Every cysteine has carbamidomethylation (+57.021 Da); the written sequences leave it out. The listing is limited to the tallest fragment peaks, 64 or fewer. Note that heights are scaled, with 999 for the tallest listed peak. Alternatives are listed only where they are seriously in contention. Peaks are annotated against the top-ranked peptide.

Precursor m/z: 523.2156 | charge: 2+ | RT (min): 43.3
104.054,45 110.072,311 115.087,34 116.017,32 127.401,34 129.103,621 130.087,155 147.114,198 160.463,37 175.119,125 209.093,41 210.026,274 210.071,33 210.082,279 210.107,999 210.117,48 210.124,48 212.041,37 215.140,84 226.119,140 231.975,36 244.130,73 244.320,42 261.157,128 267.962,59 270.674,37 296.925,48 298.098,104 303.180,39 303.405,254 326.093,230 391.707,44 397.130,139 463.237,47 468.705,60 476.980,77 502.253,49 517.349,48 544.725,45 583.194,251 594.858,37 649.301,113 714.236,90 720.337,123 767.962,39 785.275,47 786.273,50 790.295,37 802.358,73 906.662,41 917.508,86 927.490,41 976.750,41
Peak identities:
147.114,y1+
261.157,y2+
463.237,y4+
649.301,y6+
720.337,y7+
326.093,b2+
397.130,b3+
583.194,b5+
714.236,b6+
785.275,b7+
129.103,y1-H2O+
130.087,y1-NH3+
244.130,y2-NH3+
298.098,a2+
104.054,imm(M)
110.072,imm(H)
Best match: (fo)-CHAADMANK
Certainty: strong
Modifications: formylation on the N-terminus | Chemical formula: C40H64N14O15S2 | Theoretical neutral mass: 1044.4117 Da | Precursor mass error: +4.7 ppm | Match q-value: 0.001 | From protein: Medium-chain specific acyl-CoA dehydrogenase, mitochondrial (Mcad, Q9VSA3) | Organism: Drosophila melanogaster | Precursor neutral mass: 1044.417 Da

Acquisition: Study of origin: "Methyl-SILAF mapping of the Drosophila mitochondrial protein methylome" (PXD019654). Origin (species): Drosophila melanogaster. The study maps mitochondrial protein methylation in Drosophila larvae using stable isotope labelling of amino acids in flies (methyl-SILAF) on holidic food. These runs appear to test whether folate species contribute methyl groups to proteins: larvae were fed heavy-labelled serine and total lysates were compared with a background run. Cleavage enzyme: trypsin. The peptide ions were fragmented by HCD.